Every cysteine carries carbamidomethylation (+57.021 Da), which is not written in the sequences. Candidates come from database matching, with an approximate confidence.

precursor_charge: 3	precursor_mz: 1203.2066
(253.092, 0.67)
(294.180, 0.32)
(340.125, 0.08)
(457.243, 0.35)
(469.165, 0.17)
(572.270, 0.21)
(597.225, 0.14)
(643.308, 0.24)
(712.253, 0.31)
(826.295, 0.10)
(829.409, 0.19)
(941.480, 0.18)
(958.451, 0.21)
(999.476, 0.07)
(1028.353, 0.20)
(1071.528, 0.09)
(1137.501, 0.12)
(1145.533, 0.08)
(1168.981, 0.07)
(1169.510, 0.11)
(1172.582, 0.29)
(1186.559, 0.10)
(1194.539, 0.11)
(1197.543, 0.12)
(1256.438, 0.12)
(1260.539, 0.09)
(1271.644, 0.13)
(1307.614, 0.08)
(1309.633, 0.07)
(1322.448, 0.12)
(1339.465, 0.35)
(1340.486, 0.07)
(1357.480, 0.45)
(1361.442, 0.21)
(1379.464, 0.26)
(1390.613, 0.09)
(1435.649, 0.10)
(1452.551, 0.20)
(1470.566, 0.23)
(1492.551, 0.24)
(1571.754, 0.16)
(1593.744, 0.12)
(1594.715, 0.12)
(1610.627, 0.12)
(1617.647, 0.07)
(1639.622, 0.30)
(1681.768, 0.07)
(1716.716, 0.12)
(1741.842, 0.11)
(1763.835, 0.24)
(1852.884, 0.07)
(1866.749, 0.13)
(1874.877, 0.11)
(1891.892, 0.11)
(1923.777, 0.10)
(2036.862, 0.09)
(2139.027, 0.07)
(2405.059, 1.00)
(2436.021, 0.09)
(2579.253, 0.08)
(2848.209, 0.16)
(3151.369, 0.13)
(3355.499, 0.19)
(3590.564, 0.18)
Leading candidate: unassigned
Observed mass: 3606.598 Da

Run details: Source organism: Rattus norvegicus. Recorded for this sample: material: bone marrow mesenchymal stem cells (lysate); pull-down: anti-IPO7 antibody; extract: immunoprecipitate. The protease here was trypsin. Measurements were performed with Q Exactive as the instrument. Where isotope peaks gave a fragment's charge, it was converted to its singly charged m/z.